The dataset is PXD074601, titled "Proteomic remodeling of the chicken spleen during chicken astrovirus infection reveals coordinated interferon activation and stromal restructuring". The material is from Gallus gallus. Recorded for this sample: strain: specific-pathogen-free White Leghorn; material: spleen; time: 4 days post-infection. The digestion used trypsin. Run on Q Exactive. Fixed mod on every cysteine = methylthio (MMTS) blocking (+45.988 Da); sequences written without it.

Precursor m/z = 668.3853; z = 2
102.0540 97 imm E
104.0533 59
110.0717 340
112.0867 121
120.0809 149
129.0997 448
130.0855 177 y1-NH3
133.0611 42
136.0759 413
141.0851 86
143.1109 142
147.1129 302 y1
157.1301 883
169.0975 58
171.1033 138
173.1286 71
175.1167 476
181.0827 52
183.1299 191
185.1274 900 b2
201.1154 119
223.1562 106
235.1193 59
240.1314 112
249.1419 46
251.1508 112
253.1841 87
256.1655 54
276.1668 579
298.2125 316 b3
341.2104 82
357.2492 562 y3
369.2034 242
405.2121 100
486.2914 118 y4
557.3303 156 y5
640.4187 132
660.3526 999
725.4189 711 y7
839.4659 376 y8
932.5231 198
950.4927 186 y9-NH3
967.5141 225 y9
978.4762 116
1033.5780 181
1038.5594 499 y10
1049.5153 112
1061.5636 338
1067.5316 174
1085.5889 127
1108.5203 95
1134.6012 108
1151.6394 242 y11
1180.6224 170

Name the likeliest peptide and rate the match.
AIIAQNPAAEPLK
Estimated confidence: 0.99